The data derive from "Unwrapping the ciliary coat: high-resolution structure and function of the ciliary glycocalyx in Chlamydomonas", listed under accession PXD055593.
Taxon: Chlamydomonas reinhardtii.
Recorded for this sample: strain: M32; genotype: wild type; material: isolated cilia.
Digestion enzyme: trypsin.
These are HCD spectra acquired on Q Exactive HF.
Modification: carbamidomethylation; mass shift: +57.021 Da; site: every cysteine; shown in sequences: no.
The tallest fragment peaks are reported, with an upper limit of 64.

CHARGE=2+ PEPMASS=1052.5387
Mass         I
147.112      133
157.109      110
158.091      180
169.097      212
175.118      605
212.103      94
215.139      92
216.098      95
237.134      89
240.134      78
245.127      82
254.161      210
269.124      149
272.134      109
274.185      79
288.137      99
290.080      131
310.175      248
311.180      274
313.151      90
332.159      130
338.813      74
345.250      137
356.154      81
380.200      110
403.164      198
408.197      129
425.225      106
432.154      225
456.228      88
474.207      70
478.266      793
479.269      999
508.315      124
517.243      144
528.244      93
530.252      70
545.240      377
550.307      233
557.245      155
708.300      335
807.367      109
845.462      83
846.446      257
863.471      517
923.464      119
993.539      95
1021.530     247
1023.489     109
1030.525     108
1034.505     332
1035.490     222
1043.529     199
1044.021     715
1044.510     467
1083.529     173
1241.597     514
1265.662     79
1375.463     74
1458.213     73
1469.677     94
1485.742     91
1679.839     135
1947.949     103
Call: RPGNPLLDSAPFYGQTTNR, near certain
PTMs: none | Formula: C92H142N28O29 | Calculated monoisotopic mass: 2103.0498 Da | Cleavages seen: 9 of 18 | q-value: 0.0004 | Protein's organism: Chlamydomonas reinhardtii | Neutral mass: 2103.063 Da | Order taken from the database: P5-D8, S9-A10, P11-F12, Y13-G14, Q15-N18
Fragment annotation:
- p-NH3²⁺, 1044.021
- y1, 175.118
- b8, 863.471
- y11, 1241.597
- b3, 311.180
- b8-NH3, 846.446
- b10, 1021.530
- b2, 254.161
- p-H2O²⁺, 1043.529
- y1-NH3, 158.091
- y9, 1083.529
- PGN internal, 269.124
- y15, 1679.839
- b4-NH3, 408.197
- y1-H2O, 157.109
- y2-NH3, 272.134
- b4, 425.225
- y18, 1947.949
- a10, 993.539
- b14, 1485.742
- b2-NH3, 237.134
- b8-H2O, 845.462
- b12, 1265.662